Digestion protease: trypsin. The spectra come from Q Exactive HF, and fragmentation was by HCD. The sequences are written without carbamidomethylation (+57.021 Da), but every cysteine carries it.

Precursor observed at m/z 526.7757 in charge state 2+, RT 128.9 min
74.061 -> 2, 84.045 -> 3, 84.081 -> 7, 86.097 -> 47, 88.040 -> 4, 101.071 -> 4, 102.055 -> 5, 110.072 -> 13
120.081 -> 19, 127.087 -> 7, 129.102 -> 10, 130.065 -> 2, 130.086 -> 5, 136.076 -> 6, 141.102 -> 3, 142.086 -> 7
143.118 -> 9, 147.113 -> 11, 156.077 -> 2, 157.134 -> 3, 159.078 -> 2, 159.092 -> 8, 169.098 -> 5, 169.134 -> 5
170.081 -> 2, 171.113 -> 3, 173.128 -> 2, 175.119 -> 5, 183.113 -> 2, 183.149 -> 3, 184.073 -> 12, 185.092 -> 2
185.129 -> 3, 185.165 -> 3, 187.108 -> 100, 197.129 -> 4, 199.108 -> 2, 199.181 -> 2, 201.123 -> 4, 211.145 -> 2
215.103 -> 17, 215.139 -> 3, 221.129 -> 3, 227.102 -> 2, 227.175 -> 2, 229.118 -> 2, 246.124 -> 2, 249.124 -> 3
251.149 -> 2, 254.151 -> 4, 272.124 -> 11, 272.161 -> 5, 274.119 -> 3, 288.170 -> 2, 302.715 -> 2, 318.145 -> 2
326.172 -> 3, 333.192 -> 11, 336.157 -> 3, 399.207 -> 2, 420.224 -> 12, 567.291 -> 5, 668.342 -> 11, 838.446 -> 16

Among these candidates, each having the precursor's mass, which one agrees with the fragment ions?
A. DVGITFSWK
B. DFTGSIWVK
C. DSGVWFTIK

A = DVGITFSWK.

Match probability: 99%
Explained peaks: 147.113 = y1, 333.192 = y2, 420.224 = y3, 567.291 = y4, 668.342 = y5, 838.446 = y7, 215.103 = b2, 272.124 = b3, 129.102 = y1-H2O, 130.086 = y1-NH3, 88.040 = a1, 187.108 = a2, 143.118 = int(GI-CO), 171.113 = int(GI), 197.129 = int(IT-H2O), 215.139 = int(IT), 221.129 = int(TF-CO), 246.124 = int(SW-CO), 249.124 = int(TF), 254.151 = int(GIT-H2O), 272.161 = int(GIT), 274.119 = int(SW), 318.145 = int(TFS-H2O), 336.157 = int(TFS), 74.061 = T immonium, 84.081 = K-NH3 immonium, 86.097 = L/I immonium, 120.081 = F immonium, 159.092 = W immonium